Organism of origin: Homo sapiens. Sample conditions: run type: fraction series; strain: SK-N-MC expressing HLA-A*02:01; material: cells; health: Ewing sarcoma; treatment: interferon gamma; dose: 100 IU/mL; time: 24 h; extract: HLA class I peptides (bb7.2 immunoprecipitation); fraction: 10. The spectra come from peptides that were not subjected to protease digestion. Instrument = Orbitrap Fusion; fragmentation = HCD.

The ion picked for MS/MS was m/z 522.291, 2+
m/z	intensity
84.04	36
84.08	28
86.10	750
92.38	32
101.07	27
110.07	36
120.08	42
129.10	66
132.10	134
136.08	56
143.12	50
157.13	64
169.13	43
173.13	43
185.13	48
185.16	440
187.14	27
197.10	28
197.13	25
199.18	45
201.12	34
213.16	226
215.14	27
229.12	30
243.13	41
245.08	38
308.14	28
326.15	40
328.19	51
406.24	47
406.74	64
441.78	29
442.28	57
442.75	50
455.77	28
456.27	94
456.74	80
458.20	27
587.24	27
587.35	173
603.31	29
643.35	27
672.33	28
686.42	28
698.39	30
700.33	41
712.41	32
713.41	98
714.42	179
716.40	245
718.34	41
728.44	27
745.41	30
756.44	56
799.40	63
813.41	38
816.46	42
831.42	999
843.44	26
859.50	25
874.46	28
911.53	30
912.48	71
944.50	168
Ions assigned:
84.04 → E-18 immonium
86.10 → L/I immonium
132.10 → y1
185.16 → a2
201.12 → internal ID-28
213.16 → b2
229.12 → internal ID
245.08 → internal DE
328.19 → b3
456.74 → b8^2
587.35 → y5
698.39 → y6-18
716.40 → y6
799.40 → b7
813.41 → y7-18
831.42 → y7
912.48 → b8
944.50 → y8
Candidate: VIDEADRIL [likely]; alternatively VLDEADRIL [long shot]; alternatively VLDEADRLL [long shot]
These differ only by I and L, which have the same mass.
Precursor neutral mass: 1042.567 Da